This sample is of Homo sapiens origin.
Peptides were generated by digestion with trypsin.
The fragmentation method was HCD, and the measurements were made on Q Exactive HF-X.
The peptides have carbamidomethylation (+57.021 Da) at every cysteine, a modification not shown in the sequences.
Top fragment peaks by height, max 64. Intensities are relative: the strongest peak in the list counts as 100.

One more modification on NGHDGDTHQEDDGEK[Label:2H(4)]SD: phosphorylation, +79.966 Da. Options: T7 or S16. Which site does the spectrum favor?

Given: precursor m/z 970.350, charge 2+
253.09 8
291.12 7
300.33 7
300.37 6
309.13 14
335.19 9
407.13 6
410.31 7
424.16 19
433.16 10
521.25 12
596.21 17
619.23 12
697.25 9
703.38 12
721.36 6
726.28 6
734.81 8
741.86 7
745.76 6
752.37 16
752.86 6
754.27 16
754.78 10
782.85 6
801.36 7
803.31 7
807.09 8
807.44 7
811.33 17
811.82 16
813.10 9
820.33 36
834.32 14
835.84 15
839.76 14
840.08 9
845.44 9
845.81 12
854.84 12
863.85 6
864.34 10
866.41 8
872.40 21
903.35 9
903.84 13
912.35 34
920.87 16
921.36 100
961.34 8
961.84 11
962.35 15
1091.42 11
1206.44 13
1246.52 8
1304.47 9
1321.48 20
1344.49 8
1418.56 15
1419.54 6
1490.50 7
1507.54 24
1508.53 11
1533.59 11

The modification must be on S16, not on T7, to fit b15^2 at 820.33, b12 at 1321.48 and b14 at 1507.54. The site turns out to be S16: NGHDGDTHQEDDGEK[Label:2H(4)]S[Phospho]D.

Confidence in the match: confident
Explained peaks:
precursor-H3PO4^2 921.36
b15^2 820.33
b14 1507.54
b12 1321.48
b4 424.16
b6 596.21
b15-H2O^2 811.33
b14^2 754.27
b15-NH3^2 811.82
precursor-NH3^2 isotope 962.35
y13-H3PO4 1418.56
y15-H3PO4^2 835.84
b8 834.32
b3 309.13
b16^2 903.84
b11 1206.44
y5-H3PO4 521.25
y5 619.23
b16-H3PO4^2 854.84
b10 1091.42
y14-H3PO4 1533.59
precursor-NH3^2 961.84
y3 433.16
y16-H3PO4^2 864.34
b12-NH3 1304.47
b7 697.25
y3-H3PO4 335.19
precursor-H2O^2 961.34
y11-H3PO4 1246.52
y11 1344.49
HD internal 253.09
b3-H2O 291.12
b14-NH3 1490.50
b14-NH3^2 745.76
b4-NH3 407.13